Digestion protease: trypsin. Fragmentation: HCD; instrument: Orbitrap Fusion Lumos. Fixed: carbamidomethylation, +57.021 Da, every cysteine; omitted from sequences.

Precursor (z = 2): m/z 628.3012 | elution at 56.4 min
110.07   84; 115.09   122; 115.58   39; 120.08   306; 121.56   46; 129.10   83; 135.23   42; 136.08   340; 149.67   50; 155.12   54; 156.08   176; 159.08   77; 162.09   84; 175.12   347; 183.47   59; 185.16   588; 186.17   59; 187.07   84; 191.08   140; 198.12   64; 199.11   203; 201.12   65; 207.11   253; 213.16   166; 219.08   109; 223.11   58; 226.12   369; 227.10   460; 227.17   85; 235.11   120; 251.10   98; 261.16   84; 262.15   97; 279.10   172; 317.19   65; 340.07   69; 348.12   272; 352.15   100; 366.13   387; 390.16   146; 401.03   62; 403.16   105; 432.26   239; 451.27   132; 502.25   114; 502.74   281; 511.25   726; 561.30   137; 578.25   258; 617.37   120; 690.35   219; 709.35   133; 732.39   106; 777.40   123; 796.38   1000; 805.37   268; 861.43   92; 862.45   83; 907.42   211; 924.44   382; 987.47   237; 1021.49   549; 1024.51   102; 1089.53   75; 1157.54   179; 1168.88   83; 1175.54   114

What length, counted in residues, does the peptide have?
10 amino acid residues.

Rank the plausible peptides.
FSPQSEEYLR 99%

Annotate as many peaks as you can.
120.08 (immonium F) | 136.08 (immonium Y) | 175.12 (y1) | 207.11 (a2) | 235.11 (b2) | 451.27 (y3) | 502.74 (y8-NH3(2+)) | 511.25 (y8(2+)) | 709.35 (y5) | 796.38 (y6) | 907.42 (y7-NH3) | 924.44 (y7) | 1021.49 (y8)